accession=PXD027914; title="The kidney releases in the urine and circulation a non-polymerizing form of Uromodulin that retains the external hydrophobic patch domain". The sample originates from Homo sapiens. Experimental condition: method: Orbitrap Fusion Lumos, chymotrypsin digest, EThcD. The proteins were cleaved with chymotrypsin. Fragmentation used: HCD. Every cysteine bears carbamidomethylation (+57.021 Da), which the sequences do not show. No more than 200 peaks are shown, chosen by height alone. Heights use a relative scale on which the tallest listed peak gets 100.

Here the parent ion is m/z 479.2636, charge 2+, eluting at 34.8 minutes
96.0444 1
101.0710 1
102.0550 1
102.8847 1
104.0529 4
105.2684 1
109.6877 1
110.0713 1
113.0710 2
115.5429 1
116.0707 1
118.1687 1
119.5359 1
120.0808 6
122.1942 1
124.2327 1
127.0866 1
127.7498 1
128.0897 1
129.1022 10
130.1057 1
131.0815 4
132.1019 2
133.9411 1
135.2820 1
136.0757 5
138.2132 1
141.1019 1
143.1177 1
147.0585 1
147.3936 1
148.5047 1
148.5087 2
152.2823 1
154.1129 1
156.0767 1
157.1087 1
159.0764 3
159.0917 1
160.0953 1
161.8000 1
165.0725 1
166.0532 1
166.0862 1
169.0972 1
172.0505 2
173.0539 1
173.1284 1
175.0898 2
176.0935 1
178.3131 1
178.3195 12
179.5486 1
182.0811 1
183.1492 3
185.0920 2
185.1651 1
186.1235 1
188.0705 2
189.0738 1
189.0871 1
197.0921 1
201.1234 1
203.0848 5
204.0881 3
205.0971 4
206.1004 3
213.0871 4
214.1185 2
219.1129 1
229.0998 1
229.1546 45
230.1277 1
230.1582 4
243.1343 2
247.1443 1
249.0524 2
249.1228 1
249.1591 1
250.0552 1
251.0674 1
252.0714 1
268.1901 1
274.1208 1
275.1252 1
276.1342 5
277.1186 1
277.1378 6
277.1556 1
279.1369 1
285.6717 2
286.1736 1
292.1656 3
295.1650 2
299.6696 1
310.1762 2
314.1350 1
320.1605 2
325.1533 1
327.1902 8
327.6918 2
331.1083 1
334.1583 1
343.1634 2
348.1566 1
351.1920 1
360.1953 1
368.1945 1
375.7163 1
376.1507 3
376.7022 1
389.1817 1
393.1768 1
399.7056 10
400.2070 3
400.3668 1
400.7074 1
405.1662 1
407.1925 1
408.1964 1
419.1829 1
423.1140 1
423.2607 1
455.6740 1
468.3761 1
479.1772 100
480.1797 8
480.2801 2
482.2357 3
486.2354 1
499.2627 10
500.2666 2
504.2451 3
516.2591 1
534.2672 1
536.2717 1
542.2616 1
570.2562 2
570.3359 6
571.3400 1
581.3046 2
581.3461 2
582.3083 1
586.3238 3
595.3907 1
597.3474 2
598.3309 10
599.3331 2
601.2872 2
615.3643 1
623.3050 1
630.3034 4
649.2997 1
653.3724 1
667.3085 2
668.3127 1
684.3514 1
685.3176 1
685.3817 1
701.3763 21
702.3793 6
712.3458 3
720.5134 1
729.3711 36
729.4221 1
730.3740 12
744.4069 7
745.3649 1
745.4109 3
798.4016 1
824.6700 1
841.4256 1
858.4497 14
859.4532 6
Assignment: VNERVMPI (prob. 0.99)
Mods: none | Elemental formula: C41H72N12O12S | Calculated mass: 956.5113 Da | Precursor mass error: +1.4 ppm | Cleavages seen: 7 of 7 | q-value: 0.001 | Cleavage: one end was not made by the enzyme | Order not shown by the fragments: none
Marked peaks: y2 at 229.15; b6 at 729.37; a6 at 701.38; y7 at 858.45; b6 isotope at 730.37; b4 at 499.26; b5 at 598.33; y6 at 744.41; a6 isotope at 702.38; a5 at 570.34; y7 isotope at 859.45; immonium M at 104.05; y2 isotope at 230.16; b6-NH3 at 712.35; b4-NH3 at 482.24; y6 isotope at 745.41; b5 isotope at 599.33; y1 at 132.10; b5-NH3 at 581.30; b2 at 214.12; b3 at 343.16; b4 isotope at 500.27; y7-NH3 at 841.43; y3 at 360.20; a5 isotope at 571.34; b5 2+ at 299.67; y5 at 615.36; b5-NH3 isotope at 582.31; b2-NH3 at 197.09; b3-H2O at 325.15; int(ERVM) at 516.26; a2 at 186.12; int(MP) at 229.10; immonium E at 102.06